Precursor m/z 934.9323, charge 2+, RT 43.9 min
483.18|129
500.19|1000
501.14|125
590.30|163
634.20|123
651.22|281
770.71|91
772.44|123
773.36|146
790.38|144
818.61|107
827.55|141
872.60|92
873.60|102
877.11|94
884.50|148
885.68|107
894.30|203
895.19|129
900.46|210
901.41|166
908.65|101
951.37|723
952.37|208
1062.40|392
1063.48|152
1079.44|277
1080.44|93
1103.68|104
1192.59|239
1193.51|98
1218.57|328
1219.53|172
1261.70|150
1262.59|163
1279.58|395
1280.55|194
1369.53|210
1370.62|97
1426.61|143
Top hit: TNINFSLQGKDC(+47.98)PNNR 0.90
Modified residues: trioxidation on C12; Elemental formula: C75H121N25O29S; Monoisotopic mass: 1867.8483 Da; Mass error: +0.9 ppm; Cleavages seen: 11 of 15; Observed mass: 1867.850 Da
Labelled peaks:
- 483.18: y4-NH3
- 500.19: y4
- 501.14: y4 13C
- 590.30: b5
- 634.20: y5-NH3
- 651.22: y5
- 772.44: b7-H2O
- 773.36: b7-NH3
- 790.38: b7
- 827.55: y14²⁺
- 884.50: y15²⁺
- 894.30: y7
- 895.19: y7 13C
- 900.46: b8-H2O
- 951.37: y8
- 952.37: y8 13C
- 1062.40: y9-NH3
- 1063.48: y9-NH3 13C
- 1079.44: y9
- 1080.44: y9 13C
- 1103.68: b10
- 1192.59: y10
- 1193.51: y10 13C
- 1218.57: b11
- 1219.53: b11 13C
- 1279.58: y11
- 1280.55: y11 13C
- 1369.53: b12
- 1370.62: b12 13C
- 1426.61: y12

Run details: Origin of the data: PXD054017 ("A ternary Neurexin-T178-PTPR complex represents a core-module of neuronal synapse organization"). Species listed for the study: Mus musculus and Rattus norvegicus. Digestion of the proteins employed trypsin. Tandem mass spectra were obtained by CID. Fragment tolerance: 0.5 m/z.